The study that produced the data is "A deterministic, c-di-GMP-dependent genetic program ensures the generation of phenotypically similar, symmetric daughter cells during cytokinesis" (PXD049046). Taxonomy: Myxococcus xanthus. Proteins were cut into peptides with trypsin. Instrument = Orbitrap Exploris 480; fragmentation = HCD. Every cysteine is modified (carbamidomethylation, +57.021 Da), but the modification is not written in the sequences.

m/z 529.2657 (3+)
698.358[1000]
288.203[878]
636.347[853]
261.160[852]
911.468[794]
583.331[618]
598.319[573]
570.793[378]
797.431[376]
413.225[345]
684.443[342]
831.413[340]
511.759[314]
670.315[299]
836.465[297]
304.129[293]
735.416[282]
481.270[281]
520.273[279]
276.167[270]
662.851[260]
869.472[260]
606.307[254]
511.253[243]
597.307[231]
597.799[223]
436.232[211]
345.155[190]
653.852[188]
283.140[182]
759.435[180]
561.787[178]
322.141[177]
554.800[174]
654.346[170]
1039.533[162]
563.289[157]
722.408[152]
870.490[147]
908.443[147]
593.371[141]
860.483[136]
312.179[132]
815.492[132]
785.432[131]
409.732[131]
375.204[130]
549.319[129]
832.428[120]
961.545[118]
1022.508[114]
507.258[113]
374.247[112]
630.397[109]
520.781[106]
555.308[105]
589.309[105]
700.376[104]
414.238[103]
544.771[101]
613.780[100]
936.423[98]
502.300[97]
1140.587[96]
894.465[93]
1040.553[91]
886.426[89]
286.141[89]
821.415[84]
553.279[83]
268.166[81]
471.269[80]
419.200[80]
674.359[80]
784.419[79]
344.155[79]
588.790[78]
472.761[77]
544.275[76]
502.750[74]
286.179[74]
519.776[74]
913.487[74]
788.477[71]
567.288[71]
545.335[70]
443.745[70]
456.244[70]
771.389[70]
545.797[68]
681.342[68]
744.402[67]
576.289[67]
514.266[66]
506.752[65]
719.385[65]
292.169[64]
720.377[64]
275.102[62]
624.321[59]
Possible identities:
- EGGFSFTTEKVDIR, 99%
Intensity explained: 17%; Bond coverage: 9 of 13; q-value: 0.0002; Order not shown by the fragments: E1-G2, G3-F4, V11-D12, I13-R14
Peak labels:
- y(2), 288.203
- y(4), 502.300
- y(5), 630.397
- y(6), 759.435
- y(7), 860.483
- y(8), 961.545
- y(8)++, 481.270
- y(9)++, 554.800
- y(10)++, 598.319
- y(12)++, 700.376
- y(8)-NH3++, 472.761
- y(9)-H2O++, 545.797
- y(10)-H2O++, 589.309
- y(11)-H2O++, 662.851
Likely interfering peptide: FLLATQNVDGLHTR (3+, m/z 528.95): b(2) 261.160, y(2) 276.167, b(3) 374.247, y(3) 413.225, y(5) 583.331, y(6) 698.358, y(7) 797.431, y(8) 911.468, y(9) 1039.533